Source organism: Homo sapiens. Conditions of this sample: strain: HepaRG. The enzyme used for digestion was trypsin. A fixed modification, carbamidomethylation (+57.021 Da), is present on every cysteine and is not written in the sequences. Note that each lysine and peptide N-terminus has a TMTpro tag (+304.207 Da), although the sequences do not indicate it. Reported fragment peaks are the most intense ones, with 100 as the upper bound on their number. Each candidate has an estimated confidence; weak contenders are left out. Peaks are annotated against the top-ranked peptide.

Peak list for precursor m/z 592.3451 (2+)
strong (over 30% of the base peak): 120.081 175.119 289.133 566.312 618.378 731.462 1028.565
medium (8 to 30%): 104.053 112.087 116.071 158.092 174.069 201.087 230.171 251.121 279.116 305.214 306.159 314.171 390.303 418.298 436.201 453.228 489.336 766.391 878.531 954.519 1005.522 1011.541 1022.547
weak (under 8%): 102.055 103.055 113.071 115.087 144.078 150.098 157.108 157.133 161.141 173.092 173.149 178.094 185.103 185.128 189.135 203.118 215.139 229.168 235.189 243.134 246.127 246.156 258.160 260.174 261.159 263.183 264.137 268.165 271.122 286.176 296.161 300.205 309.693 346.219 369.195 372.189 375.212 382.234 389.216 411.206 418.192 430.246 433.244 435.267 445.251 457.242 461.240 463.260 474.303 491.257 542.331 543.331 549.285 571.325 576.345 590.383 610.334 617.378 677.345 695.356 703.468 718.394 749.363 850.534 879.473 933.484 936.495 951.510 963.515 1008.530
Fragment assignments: 175.119 -> y1 | 306.159 -> y2 | 453.228 -> y3 | 566.312 -> y4 | 695.356 -> y5 | 766.391 -> y6 | 418.298 -> b1 | 489.336 -> b2 | 618.378 -> b3 | 731.462 -> b4 | 878.531 -> b5 | 157.108 -> y1-H2O | 158.092 -> y1-NH3 | 289.133 -> y2-NH3 | 436.201 -> y3-NH3 | 549.285 -> y4-NH3 | 677.345 -> y5-H2O | 749.363 -> y6-NH3 | 390.303 -> a1 | 590.383 -> a3 | 703.468 -> a4 | 850.534 -> a5 | 173.092 -> int. AE-CO | 201.087 -> int. AE | 215.139 -> int. EI-CO | 243.134 -> int. EI | 251.121 -> int. FM-CO | 261.159 -> int. IF | 279.116 -> int. FM | 296.161 -> int. AEI-H2O | 314.171 -> int. AEI | 461.240 -> int. AEIF | 102.055 -> Imm-E | 104.053 -> Imm-M | 112.087 -> Imm-R-NH3 | 120.081 -> Imm-F | 305.214 -> tag ion
Peptide: IAEIFMR (secure, 99%)
Calculated mass: 1182.6756 Da
Share of listed intensity explained: 69%
Bonds covered: 6 of 6
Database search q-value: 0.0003
Protein match: Peroxisomal 2,4-dienoyl-CoA reductase [(3E)-enoyl-CoA-producing] (DECR2, Q9NUI1)
Location: 44-50
Order not shown by the fragments: none